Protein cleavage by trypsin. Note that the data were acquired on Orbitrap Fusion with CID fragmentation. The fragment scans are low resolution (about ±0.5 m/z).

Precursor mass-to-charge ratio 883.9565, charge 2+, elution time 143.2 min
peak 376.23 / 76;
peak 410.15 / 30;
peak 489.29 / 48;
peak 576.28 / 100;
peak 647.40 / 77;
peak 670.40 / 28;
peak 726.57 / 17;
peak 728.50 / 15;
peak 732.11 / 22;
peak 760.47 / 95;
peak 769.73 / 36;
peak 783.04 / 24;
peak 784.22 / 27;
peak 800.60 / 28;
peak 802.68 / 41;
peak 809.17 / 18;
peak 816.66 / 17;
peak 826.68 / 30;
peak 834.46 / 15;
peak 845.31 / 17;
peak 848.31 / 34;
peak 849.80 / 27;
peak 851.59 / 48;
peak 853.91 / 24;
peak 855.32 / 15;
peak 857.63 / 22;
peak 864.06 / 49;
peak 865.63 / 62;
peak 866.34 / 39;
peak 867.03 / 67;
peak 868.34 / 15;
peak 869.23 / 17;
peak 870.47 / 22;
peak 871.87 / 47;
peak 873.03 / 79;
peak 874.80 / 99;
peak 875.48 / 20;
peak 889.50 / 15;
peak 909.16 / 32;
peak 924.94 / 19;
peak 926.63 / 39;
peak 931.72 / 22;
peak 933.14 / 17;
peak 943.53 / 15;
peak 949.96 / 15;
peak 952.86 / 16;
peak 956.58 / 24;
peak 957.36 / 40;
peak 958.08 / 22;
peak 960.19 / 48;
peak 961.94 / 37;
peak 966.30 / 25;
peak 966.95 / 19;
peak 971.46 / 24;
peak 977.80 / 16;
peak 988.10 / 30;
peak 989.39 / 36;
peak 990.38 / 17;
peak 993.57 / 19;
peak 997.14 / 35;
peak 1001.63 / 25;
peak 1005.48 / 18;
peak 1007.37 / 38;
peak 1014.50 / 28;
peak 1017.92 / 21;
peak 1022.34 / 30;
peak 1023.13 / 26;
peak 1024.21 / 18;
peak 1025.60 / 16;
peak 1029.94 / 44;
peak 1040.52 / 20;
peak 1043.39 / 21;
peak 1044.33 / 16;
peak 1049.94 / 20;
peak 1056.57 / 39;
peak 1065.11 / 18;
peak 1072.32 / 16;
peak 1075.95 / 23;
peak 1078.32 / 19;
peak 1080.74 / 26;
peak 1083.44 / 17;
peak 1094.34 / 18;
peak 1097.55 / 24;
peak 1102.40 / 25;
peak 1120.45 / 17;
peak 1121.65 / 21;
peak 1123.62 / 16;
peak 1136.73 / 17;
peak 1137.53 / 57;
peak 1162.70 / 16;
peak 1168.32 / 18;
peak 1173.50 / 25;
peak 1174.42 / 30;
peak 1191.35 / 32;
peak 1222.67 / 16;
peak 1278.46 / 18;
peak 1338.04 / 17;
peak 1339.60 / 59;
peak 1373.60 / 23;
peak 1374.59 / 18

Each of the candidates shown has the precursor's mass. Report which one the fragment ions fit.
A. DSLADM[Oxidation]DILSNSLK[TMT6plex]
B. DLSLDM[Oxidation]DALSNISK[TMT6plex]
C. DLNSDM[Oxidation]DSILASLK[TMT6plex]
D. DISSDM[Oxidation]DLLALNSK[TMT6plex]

The answer is C.

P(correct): 99%
Labelled peaks:
* 376.23 = y1
* 489.29 = y2
* 576.28 = y3
* 647.40 = y4
* 760.47 = y5
* 826.68 = y13²⁺
* 874.80 = p-H2O²⁺
* 943.53 = y7-NH3
* 989.39 = b9-H2O
* 990.38 = b9-H2O isotope
* 1007.37 = b9
* 1102.40 = b10-H2O
* 1120.45 = b10
* 1173.50 = b11-H2O
* 1174.42 = b11-NH3
* 1191.35 = b11
* 1222.67 = y9
* 1278.46 = b12
* 1373.60 = b13-H2O